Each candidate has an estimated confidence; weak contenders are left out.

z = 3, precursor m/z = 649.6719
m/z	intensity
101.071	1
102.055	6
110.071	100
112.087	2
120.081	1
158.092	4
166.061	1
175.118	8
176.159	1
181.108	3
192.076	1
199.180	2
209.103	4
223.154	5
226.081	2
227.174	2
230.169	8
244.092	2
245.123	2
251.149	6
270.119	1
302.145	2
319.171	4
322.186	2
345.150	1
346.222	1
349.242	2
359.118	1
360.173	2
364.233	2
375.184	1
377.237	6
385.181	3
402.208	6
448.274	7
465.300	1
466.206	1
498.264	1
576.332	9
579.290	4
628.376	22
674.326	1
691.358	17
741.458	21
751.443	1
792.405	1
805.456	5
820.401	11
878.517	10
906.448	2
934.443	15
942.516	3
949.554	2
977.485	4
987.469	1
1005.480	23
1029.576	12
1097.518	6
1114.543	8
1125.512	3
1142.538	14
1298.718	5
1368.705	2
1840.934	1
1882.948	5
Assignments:
- y1 +R, 175.118
- y3 +GS, 319.171
- y4 +M[Oxidation], 466.206
- y5 +I, 579.290
- y7 +LI, 805.456
- y8 +H, 942.516
- b1 +[TMT6plex]-F, 377.237
- b2 +A, 448.274
- b3 +Q, 576.332
- b4 +D, 691.358
- b5 +E, 820.401
- b6 +N, 934.443
- b7 +A, 1005.480
- b8 +H, 1142.538
- b10 +LI, 1368.705
- y1-NH3, 158.092
- y2-NH3, 245.123
- y3-NH3, 302.145
- y4-CH4SO, 402.208
- y6-CH4SO, 628.376
- y7-CH4SO, 741.458
- y8-CH4SO, 878.517
- y9-CH4SO, 949.554
- b4-NH3, 674.326
- b7-H2O, 987.469
- b8-NH3, 1125.512
- a1, 349.242
- a5, 792.405
- a6, 906.448
- a7, 977.485
- a8, 1114.543
- internal AH-CO, 181.108
- internal LI-CO, 199.180
- internal AH, 209.103
- internal HL-CO, 223.154
- internal LI, 227.174
- internal QD, 244.092
- internal HL, 251.149
- internal AHL, 322.186
- internal DEN, 359.118
- internal HLI, 364.233
- imm. Q, 101.071
- imm. E, 102.055
- imm. H, 110.071
- imm. R-NH3, 112.087
- imm. F, 120.081
- intact tag, 230.169
Interpretation: [TMT6plex]-FAQDENAHLIIM[Oxidation]GSR (confident)
Mods: a TMT 6/10/11-plex tag on the N-terminus and oxidation on M12 | Calculated mass: 1945.9883 Da | Bonds covered: 12 of 14 | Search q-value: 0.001 | Protein: UspA domain-containing protein (NEMVEDRAFT_v1g244537, A7SDN9) | Position in protein: 121-135 | Precursor neutral mass: 1945.994 Da | Residues the ladder does not order: G13-S14

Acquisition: Source organism: Nematostella vectensis. Sample conditions: material: decellularized mesoglea (extracellular matrix). The peptides come from proteins digested with trypsin. The data come from Q Exactive.